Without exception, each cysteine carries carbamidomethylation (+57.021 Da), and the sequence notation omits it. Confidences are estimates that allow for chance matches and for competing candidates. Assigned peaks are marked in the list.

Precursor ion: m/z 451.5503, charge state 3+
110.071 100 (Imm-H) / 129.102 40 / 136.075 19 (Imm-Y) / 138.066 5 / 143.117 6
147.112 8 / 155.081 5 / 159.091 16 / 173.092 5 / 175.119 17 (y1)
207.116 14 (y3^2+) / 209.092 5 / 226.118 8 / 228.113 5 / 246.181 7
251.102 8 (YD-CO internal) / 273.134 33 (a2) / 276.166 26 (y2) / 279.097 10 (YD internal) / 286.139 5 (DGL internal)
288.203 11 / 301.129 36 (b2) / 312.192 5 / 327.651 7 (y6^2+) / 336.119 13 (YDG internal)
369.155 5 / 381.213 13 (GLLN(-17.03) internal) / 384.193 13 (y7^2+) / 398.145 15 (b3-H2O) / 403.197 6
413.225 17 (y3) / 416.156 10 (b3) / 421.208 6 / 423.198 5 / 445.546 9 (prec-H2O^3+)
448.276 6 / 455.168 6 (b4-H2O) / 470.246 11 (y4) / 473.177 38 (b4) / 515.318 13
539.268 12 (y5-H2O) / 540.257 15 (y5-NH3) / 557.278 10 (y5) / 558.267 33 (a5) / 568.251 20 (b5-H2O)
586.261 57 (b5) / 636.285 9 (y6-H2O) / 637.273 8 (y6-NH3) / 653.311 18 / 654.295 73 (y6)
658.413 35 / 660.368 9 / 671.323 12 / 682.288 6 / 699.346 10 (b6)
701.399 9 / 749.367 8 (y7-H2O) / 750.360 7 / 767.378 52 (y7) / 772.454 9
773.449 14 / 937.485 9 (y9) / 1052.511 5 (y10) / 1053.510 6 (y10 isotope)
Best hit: HYDGLLN(-17.03)SGHTR
Certainty: 0.75
Alternatives: another sequence or form (confidence 0.25)
Observed mass: 1351.629 Da

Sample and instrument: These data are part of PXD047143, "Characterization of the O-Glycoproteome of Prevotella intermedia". This one is from Prevotella intermedia ATCC 25611 = DSM 20706. Experimental condition: strain: ATCC 25611. The proteins had been digested by trypsin. These spectra were measured on Orbitrap Fusion Lumos.